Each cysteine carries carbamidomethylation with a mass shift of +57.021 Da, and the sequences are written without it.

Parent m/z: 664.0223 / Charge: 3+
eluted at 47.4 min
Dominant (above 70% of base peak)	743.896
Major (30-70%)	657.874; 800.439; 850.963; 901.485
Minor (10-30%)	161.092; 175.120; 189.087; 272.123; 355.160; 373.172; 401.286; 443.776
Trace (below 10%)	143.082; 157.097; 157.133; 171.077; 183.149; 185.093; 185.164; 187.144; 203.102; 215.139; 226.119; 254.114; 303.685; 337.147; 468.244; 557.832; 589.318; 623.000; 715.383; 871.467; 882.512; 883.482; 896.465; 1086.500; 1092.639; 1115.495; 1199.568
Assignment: STTTIGDAEIDRTLDILR
Assignment confidence: 0.99
Other candidates: nothing close
Molecular formula: C83H144N24O32 | Theoretical neutral mass: 1989.0378 Da | Bonds covered: 10 of 17 | Neutral mass: 1989.045 Da | Residues whose order the peaks leave open: S1-T2, A8-E9, I10-D11, R12-D15
Interpreted peaks: 175.120: y1, 401.286: y3, 443.776: y7^2+, 557.832: y9^2+, 657.874: y11^2+, 715.383: y12^2+, 743.896: y13^2+, 800.439: y14^2+, 850.963: y15^2+, 901.485: y16^2+, 189.087: b2, 171.077: b2-H2O, 272.123: b3-H2O, 373.172: b4-H2O, 1086.500: b11-H2O, 161.092: a2, 185.093: int. TT-H2O, 187.144: int. TI-CO, 203.102: int. TT, 215.139: int. TI

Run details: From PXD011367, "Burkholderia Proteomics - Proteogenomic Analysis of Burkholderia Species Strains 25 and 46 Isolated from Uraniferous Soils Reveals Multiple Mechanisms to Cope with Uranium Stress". organism=Burkholderia sp. H5.7(2011). Recorded for this sample: strain: SRS-46; genome: SAMN08567954; material: cells; treatment: uranyl nitrate; dose: 1000 µM uranium; time: 1 day; medium: 4 M medium with 0.04% yeast extract. The digesting enzyme was trypsin. Instrument for these spectra: Q Exactive.